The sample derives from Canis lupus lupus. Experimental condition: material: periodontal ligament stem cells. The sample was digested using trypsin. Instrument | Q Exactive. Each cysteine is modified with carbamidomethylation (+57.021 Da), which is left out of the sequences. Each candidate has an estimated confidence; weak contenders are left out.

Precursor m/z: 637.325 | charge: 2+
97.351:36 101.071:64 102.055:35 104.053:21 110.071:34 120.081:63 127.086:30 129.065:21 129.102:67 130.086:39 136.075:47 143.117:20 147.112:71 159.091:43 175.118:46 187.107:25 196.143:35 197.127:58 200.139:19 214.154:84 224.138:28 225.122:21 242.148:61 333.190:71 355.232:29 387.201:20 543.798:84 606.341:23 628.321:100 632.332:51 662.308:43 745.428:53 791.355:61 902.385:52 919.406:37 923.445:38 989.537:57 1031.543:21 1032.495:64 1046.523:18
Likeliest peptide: QLLQEAEEWK (confident)
Modifications: none
Molecular formula: C57H88N14O19
Cleavages seen: 6 of 9
Source protein: Melanoma inhibitory activity protein 2 (MIA2, A0A8C0PUB4)
Position in protein: 825-834
Taxon: Canis lupus
Observed mass: 1272.635 Da
Order not fixed by the main ion series: Q1-L2, A6-E8
Marked peaks: 101.071: a1+, 102.055: imm E, 129.102: y1-H2O+, 130.086: y1-NH3+, 147.112: y1+, 159.091: imm W, 214.154: a2+, 224.138: b2-H2O+, 225.122: b2-NH3+, 242.148: b2+, 333.190: y2+, 355.232: b3+, 628.321: parent-H2O++, 662.308: y5+, 791.355: y6+, 902.385: y7-NH3+, 919.406: y7+, 923.445: b8-H2O+, 1032.495: y8+